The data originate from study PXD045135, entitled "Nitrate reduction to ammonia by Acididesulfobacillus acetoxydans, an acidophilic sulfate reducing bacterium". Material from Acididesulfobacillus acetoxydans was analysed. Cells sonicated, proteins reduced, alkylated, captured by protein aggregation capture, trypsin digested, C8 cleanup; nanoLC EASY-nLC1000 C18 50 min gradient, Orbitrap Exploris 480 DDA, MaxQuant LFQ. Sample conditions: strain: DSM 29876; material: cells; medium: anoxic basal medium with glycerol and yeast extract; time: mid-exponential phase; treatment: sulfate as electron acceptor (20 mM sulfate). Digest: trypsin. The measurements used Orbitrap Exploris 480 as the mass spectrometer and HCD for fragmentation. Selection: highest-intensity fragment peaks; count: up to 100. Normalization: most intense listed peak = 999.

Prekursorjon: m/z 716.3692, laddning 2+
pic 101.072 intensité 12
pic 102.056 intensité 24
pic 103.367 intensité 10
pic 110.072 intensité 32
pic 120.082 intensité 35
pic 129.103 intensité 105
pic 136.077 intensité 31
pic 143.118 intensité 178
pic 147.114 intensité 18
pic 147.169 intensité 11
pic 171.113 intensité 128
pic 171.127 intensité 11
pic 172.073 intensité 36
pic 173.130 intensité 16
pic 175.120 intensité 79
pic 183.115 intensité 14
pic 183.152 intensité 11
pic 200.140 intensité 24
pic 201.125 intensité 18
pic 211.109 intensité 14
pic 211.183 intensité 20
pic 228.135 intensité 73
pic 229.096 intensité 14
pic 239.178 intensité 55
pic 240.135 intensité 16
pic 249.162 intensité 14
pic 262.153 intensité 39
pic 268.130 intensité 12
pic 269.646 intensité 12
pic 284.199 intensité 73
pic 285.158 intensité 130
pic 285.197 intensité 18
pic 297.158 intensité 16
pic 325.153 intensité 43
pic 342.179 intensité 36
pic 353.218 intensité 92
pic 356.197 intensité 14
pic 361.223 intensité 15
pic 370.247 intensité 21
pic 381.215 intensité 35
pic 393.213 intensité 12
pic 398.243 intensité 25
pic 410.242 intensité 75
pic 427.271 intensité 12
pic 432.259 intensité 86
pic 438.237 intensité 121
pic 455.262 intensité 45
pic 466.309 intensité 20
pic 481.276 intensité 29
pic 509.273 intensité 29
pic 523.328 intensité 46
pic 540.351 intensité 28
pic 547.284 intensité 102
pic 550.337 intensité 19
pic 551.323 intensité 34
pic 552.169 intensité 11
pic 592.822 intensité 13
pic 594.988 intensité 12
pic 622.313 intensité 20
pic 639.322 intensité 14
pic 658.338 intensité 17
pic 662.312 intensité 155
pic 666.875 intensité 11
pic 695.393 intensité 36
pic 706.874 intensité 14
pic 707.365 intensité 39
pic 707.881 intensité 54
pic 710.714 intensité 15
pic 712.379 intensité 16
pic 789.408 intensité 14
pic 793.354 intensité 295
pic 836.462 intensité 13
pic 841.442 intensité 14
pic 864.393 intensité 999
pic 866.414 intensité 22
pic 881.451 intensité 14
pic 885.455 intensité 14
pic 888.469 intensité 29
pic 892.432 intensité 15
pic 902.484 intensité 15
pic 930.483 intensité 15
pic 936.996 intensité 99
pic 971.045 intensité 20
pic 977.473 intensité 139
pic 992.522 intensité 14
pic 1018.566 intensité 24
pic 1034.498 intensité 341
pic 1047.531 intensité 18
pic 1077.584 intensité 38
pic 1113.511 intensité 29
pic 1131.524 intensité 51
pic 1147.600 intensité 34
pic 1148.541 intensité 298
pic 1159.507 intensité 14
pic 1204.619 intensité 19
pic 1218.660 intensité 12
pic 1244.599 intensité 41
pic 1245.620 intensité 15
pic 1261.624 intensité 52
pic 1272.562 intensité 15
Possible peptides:
- GILNGIAMDDAVSR (prob. 0.99)
Mods: none
Elemental formula: C59H102N18O21S
Calculated monoisotopic mass: 1430.7188 Da
Precursor error: +3.5 ppm
Share of listed intensity explained: 69%
Protein: Mannose-1-phosphate guanyltransferase (DEACI_2049, A0A8S0WA67)
Position in protein: 51-64
Taxon: Acididesulfobacillus acetoxydans
Measured neutral mass: 1430.724 Da
Stretches of unproven order: G1-I2
Ions assigned: 175.12 (y1); 262.15 (y2); 361.22 (y3); 432.26 (y4); 547.28 (y5); 662.31 (y6); 793.35 (y7); 864.39 (y8); 977.47 (y9); 1034.50 (y10); 1148.54 (y11); 1261.62 (y12); 171.11 (b2); 284.20 (b3); 398.24 (b4); 455.26 (b5); 885.46 (b9); 1131.52 (y11-NH3); 1244.60 (y12-NH3); 622.31 (y12-H2O++); 381.22 (b4-NH3); 438.24 (b5-NH3); 550.34 (b6-H2O); 551.32 (b6-NH3); 143.12 (a2); 370.25 (a4); 427.27 (a5); 707.37 (precursor-H2O++); 172.07 (internal NG); 200.14 (internal LN-CO); 228.14 (internal LN); 285.16 (internal LNG); 356.20 (internal NGIA)